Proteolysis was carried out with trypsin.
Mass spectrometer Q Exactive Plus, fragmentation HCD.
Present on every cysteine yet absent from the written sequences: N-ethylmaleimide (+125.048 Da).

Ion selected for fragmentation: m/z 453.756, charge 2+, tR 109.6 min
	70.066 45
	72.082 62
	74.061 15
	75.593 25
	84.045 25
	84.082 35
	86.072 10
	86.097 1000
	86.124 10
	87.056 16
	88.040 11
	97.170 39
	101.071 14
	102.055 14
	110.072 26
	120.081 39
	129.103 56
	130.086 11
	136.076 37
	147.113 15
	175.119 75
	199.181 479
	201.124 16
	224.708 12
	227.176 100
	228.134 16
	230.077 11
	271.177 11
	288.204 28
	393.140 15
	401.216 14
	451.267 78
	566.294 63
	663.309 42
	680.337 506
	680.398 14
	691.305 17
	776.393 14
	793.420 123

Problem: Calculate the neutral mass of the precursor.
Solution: 905.497 Da, the result of (m/z minus 1.00728) times 2.

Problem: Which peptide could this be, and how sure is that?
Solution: LLNDYLR
Assignment confidence: almost certain
Could also be: none found

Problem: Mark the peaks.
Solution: [(86.097, "imm. L/I"), (680.337, "y5"), (199.181, "a2"), (793.420, "y6"), (227.176, "b2"), (451.267, "y3"), (175.119, "y1"), (566.294, "y4"), (663.309, "y5-NH3"), (136.076, "imm. Y"), (288.204, "y2"), (87.056, "imm. N"), (228.134, "internal LN"), (393.140, "internal NDY"), (776.393, "y6-NH3"), (230.077, "internal ND"), (88.040, "imm. D"), (271.177, "y2-NH3")]

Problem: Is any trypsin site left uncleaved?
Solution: No site was missed.

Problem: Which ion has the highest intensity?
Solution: The identity of the m/z 86.097 peak is imm. L/I: the immonium ion of leucine or isoleucine.